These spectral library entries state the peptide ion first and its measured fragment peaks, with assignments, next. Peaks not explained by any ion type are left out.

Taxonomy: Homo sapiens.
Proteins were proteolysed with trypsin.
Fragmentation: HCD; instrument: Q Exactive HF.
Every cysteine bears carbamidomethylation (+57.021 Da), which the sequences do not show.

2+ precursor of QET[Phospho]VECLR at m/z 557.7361
175.12|0.17 <y1>
230.11|0.08 <a2>
240.10|0.06 <b2-18>
241.08|0.11 <b2-17>
258.11|0.07 <b2>
288.20|0.08 <y2>
341.15|0.04 <b3-98>
380.20|0.05 <y6-98^2+>
422.10|0.07 <b3-17>
448.24|0.31 <y3>
508.75|0.10 <p-98^2+>
548.73|0.26 <p-18^2+>
577.28|1.00 <y4>
676.35|0.27 <y5>
759.38|0.37 <y6-98>
888.43|0.05 <y7-98>
Estimated confidence: 99%

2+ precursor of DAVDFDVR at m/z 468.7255
120.08|1.00 <immonium F>
158.09|0.06 <y1-17>
159.08|0.22 <a2>
175.12|0.34 <y1>
187.07|0.15 <b2>
274.19|0.39 <y2>
536.28|0.08 <y4>
651.31|0.18 <y5>
Estimated confidence: 99%

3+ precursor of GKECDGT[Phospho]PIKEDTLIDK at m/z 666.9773
129.10|0.86 <y1-18>
130.09|0.09 <y1-17>
147.11|0.17 <y1>
186.12|0.29 <b2>
262.14|0.30 <y2>
315.17|0.10 <b3>
375.23|0.10 <y3>
481.27|0.15 <y8^2+>
586.33|0.17 <y10^2+>
589.36|0.10 <y5>
634.32|0.60 <p-98^3+>
634.65|1.00 <p-98^3+ iso1>
656.36|0.09 <y12-98^2+>
656.87|0.10 <y12-98^2+ iso1>
661.31|0.08 <p-17^3+>
730.28|0.17 <b7-98>
793.89|0.09 <y14-98^2+>
833.43|0.12 <y7>
858.41|0.18 <y15-98^2+>
898.40|0.11 <y15-18^2+>
907.40|0.11 <y15^2+>
961.52|0.15 <y8>
Estimated confidence: 99%